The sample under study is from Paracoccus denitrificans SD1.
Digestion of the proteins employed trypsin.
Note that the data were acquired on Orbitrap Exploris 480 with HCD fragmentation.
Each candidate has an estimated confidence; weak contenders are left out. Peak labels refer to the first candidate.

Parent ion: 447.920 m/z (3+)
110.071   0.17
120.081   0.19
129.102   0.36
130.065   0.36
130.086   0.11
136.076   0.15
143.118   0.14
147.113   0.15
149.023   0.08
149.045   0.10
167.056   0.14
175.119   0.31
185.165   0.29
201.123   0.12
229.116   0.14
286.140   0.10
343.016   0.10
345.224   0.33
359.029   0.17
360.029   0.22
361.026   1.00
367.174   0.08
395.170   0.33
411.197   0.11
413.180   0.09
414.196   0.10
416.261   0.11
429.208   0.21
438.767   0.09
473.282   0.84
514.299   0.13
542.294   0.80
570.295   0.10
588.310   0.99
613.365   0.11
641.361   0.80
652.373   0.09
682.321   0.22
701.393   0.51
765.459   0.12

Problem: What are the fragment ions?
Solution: [(120.08, "b3-18^2"), (175.12, "y1"), (201.12, "DL-28 internal"), (229.12, "DL internal"), (286.14, "GDL internal"), (345.22, "y3"), (411.20, "b5-18"), (416.26, "y4"), (429.21, "b5"), (473.28, "y5"), (514.30, "a6"), (542.29, "b6"), (570.30, "y6-18"), (588.31, "y6"), (613.37, "a7"), (641.36, "b7"), (701.39, "y7")]

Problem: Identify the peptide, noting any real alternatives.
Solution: {"KGAGDLVLDGAGLR": 0.99}